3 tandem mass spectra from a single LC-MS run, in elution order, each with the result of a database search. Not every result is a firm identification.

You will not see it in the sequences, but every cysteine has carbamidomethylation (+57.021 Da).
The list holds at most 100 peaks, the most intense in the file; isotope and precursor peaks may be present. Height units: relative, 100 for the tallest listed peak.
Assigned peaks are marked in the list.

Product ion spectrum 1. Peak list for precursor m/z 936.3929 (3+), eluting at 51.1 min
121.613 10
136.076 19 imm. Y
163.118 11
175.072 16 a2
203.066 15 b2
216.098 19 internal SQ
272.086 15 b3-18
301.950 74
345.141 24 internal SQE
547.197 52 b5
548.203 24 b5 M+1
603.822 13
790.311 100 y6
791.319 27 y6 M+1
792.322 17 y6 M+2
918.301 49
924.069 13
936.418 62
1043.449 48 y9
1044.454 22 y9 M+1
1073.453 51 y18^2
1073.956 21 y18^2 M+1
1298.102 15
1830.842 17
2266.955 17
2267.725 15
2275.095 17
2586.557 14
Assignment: DSSQEIYQN(deam)GCVHNEPGVPCDENR as its M+2 isotope
Estimated confidence: 45%
Close rivals: DSSQEIYQNGCVHN(deam)EPGVPCDENR as its M+2 isotope 10%

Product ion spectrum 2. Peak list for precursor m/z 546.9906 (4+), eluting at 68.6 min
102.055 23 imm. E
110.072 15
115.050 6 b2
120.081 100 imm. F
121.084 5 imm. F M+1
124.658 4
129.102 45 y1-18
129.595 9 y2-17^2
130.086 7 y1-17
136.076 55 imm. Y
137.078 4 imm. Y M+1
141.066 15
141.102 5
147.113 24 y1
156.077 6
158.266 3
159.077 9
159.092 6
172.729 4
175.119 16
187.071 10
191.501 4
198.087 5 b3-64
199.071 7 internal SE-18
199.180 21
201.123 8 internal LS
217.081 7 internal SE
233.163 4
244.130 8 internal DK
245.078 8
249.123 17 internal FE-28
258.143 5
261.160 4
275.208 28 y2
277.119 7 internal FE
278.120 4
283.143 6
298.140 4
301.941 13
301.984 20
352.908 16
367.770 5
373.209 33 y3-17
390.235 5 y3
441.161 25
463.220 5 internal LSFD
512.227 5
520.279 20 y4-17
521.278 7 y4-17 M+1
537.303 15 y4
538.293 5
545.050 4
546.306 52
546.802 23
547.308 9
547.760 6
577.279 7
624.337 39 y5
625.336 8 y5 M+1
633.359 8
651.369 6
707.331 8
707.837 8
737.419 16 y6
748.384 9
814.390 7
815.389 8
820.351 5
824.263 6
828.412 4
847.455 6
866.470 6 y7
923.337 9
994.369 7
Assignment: GGM(ox)DDDGKSEYFELSFDKK as its M+1 isotope
Estimated confidence: 90%
Molecular formula: C94H138N22O36S; Bond coverage: 8 of 18; Residues whose order the peaks leave open: M3-F12

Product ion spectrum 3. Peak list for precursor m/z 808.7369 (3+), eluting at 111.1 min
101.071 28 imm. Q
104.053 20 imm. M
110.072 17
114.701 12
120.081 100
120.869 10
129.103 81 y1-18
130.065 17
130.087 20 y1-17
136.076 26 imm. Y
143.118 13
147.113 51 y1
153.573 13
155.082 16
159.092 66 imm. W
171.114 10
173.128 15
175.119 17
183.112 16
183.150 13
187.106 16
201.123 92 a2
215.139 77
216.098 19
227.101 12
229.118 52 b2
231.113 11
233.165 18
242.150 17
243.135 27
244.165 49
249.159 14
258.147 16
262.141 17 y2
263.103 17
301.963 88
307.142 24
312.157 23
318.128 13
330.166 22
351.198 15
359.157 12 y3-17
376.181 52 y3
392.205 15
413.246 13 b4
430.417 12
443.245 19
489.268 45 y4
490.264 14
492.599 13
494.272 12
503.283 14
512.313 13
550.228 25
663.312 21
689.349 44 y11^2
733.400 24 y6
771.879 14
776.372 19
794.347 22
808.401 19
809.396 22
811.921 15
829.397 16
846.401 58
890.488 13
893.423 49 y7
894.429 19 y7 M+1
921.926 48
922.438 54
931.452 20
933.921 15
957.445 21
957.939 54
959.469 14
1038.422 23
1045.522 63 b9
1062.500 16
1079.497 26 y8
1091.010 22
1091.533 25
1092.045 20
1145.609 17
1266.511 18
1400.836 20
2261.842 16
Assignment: DLLAKPEYDVQAWCMLLNDK as its M+2 isotope
Estimated confidence: 98%
Molecular formula: C108H168N26O33S2; Bond coverage: 10 of 19; Residues whose order the peaks leave open: D1-L2, L3-A4, K5-D9, V10-A12, M15-L16

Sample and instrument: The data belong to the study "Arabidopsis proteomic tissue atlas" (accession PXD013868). Sample: Arabidopsis thaliana. Tissues homogenized, trypsin digested; full proteome fractionated by hydrophilic strong anion exchange (24 fractions), phosphopeptides IMAC-enriched and basic RP fractionated; native SEC (Superose 6, 80 fractions); DDA on Q Exactive HF. Sample details: strain: Columbia-0; genotype: wild type. Cleavage enzyme: trypsin. Spectra were recorded on Q Exactive HF using HCD fragmentation.